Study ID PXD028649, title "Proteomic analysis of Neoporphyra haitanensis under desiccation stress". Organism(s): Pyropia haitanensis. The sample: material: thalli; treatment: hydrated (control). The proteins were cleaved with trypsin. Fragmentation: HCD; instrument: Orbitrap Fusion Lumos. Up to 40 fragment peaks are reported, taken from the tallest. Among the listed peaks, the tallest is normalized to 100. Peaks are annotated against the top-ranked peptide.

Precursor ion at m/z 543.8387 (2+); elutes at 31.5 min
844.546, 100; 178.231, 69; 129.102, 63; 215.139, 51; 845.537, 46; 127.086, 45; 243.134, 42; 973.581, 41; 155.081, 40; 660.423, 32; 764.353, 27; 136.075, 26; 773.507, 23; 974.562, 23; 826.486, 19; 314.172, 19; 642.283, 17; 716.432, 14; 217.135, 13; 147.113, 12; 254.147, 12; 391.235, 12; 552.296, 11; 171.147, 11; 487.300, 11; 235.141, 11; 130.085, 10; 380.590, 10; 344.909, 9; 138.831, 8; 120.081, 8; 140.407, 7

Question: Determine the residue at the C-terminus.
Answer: Lysine, written K.

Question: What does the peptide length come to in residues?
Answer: Number of residues: 9.

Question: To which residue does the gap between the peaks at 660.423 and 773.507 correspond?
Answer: The gap amounts to 113.084; the matching residue is leucine or isoleucine (L/I) at residue mass 113.084.

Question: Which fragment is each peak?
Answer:
y1 +K	147.113
y3 +PF	391.235
y5 +IR	660.423
y6 +I	773.507
y7 +A	844.546
y8 +E	973.581
y8++	487.300
b2 +IE	243.134
b3 +A	314.172
y1-H2O	129.102
y1-NH3	130.085
a2	215.139
imm. F	120.081

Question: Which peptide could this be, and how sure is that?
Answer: IEAIIRPFK
ID confidence: very strong